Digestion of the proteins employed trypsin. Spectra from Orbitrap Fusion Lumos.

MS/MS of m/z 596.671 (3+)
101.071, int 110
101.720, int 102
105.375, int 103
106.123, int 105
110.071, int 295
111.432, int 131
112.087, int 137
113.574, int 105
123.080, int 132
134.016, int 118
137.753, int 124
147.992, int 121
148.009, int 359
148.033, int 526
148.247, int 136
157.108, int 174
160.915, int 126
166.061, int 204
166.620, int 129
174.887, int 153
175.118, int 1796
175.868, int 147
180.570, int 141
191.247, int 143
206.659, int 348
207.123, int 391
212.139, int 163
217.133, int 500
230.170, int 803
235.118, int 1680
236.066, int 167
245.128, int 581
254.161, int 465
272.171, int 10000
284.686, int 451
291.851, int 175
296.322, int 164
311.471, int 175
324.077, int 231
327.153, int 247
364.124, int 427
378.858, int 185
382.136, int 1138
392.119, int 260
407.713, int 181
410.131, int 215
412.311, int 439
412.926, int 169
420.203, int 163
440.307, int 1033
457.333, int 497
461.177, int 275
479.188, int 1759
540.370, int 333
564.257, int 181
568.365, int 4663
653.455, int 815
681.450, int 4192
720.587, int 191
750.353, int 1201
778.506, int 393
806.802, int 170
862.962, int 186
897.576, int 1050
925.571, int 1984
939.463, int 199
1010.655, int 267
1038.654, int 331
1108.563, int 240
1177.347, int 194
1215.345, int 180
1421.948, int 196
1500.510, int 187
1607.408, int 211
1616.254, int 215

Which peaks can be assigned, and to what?
175.118 = y1 | 272.171 = y2 | 327.153 = y5 2+ | 750.353 = y6 | 440.307 = b2 | 568.365 = b3 | 681.450 = b4 | 778.506 = b5 | 925.571 = b6 | 1038.654 = b7 | 157.108 = y1-H2O | 254.161 = y2-H2O | 412.311 = a2 | 540.370 = a3 | 653.455 = a4 | 897.576 = a6 | 1010.655 = a7 | 207.123 = int PH-CO | 217.133 = int PF-CO | 235.118 = int PH | 245.128 = int PF | 364.124 = int HED-H2O | 382.136 = int HED | 479.188 = int PHED | 101.071 = imm(Q) | 110.071 = imm(H) | 112.087 = imm(R-NH3) | 230.170 = whole tag

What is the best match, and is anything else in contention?
  [+229.1629]-PIQLPFIPHEDPR (99%)

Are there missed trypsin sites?
No, none.

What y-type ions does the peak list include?
y1, y2, y5 and y6.

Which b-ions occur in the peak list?
b2, b3, b4, b5, b6 and b7.